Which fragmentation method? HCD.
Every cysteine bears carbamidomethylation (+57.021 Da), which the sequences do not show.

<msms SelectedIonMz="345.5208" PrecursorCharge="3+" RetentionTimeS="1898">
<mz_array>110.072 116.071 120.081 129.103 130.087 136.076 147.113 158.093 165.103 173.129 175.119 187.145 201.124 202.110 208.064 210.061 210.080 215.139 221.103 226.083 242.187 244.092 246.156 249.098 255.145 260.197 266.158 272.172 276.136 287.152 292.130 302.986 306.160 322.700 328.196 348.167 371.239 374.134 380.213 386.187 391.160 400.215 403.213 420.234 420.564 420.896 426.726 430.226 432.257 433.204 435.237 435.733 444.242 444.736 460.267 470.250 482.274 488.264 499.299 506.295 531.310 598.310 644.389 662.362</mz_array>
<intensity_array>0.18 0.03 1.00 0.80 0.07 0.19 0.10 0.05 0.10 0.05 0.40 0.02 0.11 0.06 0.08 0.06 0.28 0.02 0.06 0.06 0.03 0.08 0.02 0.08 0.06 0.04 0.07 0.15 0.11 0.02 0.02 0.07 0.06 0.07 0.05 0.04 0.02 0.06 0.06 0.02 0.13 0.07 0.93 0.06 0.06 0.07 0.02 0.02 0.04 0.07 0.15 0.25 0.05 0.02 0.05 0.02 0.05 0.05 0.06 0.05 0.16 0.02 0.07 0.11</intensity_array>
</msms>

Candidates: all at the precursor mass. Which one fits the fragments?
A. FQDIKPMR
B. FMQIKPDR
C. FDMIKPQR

A (FQDIKPMR).

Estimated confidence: very high, 99%
Assignments: F immonium = 120.081 | y1-NH3 = 158.093 | y1 = 175.119 | y3 2+ = 202.110 | int IK = 242.187 | int QD = 244.092 | y4 2+ = 266.158 | b2 = 276.136 | y2 = 306.160 | y5 2+ = 322.700 | b3-NH3 = 374.134 | y6 2+ = 380.213 | y3-NH3 = 386.187 | b3 = 391.160 | y3 = 403.213 | y7-H2O 2+ = 435.237 | y7-NH3 2+ = 435.733 | y7 2+ = 444.242 | y4 = 531.310 | y5 = 644.389